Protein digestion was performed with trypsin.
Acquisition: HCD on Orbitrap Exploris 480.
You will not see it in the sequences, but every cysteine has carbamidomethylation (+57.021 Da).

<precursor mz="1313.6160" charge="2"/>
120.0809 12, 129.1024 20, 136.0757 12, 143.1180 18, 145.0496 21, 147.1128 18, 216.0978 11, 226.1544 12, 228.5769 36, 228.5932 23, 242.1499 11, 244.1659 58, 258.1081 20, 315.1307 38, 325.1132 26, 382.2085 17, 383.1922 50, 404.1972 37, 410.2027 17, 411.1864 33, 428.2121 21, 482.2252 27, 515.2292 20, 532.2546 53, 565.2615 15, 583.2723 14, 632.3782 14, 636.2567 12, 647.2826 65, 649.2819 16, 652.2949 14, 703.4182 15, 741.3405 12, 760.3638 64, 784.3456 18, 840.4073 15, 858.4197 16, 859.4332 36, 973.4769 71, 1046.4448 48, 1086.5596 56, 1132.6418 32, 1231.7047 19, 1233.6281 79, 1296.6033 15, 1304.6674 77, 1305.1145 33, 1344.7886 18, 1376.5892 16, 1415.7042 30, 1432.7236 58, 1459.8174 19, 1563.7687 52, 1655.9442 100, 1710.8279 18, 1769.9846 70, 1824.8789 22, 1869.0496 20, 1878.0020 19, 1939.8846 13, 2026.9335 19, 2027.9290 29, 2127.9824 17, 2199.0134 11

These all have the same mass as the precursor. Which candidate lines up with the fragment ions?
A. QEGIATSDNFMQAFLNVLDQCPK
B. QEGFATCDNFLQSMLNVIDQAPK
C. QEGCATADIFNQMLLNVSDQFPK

A

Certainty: 0.99
Marked peaks: [(147.1128, "y1"), (244.1659, "y2"), (404.1972, "y3"), (532.2546, "y4"), (647.2826, "y5"), (760.3638, "y6"), (859.4332, "y7"), (973.4769, "y8"), (1086.5596, "y9"), (1233.6281, "y10"), (1304.6674, "y11"), (1432.7236, "y12"), (1563.7687, "y13"), (1710.8279, "y14"), (1824.8789, "y15"), (1939.8846, "y16"), (2026.9335, "y17"), (2127.9824, "y18"), (2199.0134, "y19"), (258.1081, "b2"), (315.1307, "b3"), (428.2121, "b4"), (129.1024, "y1-18"), (226.1544, "y2-18"), (515.2292, "y4-17"), (1415.7042, "y12-17"), (410.2027, "b4-18"), (411.1864, "b4-17"), (482.2252, "b5-17"), (583.2723, "b6-17"), (784.3456, "b8-18"), (1046.4448, "b10-17"), (1376.5892, "b13-17"), (1305.1145, "p-17(2+)"), (242.1499, "GIA internal"), (120.0809, "immonium F"), (2027.9290, "y17 isotope")]